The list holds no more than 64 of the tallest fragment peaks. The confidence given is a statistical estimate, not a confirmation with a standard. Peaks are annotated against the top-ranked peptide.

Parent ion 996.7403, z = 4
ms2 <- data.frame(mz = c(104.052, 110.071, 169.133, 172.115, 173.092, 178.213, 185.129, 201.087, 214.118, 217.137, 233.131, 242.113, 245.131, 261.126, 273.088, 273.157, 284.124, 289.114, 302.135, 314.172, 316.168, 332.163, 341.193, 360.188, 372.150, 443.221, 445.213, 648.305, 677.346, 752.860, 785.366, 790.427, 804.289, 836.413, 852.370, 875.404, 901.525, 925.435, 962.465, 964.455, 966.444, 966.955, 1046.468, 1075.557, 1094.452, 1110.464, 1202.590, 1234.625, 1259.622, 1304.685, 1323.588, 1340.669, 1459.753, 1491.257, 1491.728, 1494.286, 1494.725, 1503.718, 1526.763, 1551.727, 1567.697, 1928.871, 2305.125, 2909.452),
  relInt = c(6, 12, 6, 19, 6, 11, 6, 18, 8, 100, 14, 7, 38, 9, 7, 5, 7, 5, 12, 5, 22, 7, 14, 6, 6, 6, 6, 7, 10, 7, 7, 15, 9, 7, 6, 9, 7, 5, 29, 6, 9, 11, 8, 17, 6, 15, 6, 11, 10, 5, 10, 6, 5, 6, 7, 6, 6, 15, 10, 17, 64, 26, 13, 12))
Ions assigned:
a2	217.14
y16	1567.70
b2	245.13
b3	316.17
int AE	201.09
y11	1110.46
y3	341.19
int AET	302.14
immonium H	110.07
y28	2909.45
y24^2+	1234.63
y14	1323.59
y18-H2O^2+	875.40
int GGV	214.12
y11-CH4SO	1046.47
int AET-H2O	284.12
y6	648.31
immonium M	104.05
y8	852.37
int AAND	372.15
int IA	185.13
y26^2+	1340.67
b4	445.21
int AE-CO	173.09
int SSGG	289.11
int IAE	314.17
Suggested sequence: MIAETSSGGVAANDVIVHITLHSLPFGGVGNSGM[Oxidation]GSYHGK, good
Mods: oxidation on M34; Mass error: +0.4 ppm; Order taken from the database: M1-I2, T5-A12, N13-D14, V15-I16, V17-L24, P25-F26, G27-V29, G30-S32, G33-M34, G35-Y37, H38-K40

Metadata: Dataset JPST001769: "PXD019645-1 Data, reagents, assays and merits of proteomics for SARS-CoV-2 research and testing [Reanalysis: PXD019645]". Digest: trypsin. The spectra were recorded on Orbitrap Fusion Lumos.